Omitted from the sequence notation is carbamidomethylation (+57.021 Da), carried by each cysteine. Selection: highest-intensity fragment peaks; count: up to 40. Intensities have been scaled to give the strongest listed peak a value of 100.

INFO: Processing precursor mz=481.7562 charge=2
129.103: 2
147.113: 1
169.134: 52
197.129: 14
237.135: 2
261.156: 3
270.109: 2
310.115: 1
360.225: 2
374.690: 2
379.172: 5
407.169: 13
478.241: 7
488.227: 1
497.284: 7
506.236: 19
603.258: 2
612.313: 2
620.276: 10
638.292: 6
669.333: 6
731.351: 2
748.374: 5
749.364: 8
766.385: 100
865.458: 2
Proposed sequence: PVPGDHVNK, probability 0.99
Calculated mass: 961.4981 Da; Mass error: -0.3 ppm; Bonds covered: 8 of 8; Organism: Trichoplusia ni; Measured neutral mass: 961.498 Da; Order not shown by the fragments: none
Peak assignments:
- 129.103: y1-H2O
- 147.113: y1
- 169.134: a2
- 197.129: b2
- 237.135: int(HV)
- 261.156: y2
- 270.109: int(PGD)
- 310.115: int(GDH)
- 360.225: y3
- 374.690: y7-H2O 2+
- 407.169: int(PGDH)
- 497.284: y4
- 506.236: int(PGDHV)
- 612.313: y5
- 620.276: int(PGDHVN)
- 669.333: y6
- 748.374: y7-H2O
- 749.364: y7-NH3
- 766.385: y7
- 865.458: y8

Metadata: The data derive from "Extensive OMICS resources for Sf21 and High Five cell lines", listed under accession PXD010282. Organisms in this study: Spodoptera frugiperda and Trichoplusia ni. The digesting enzyme was trypsin. Note that fragments of known charge are reported as if singly charged.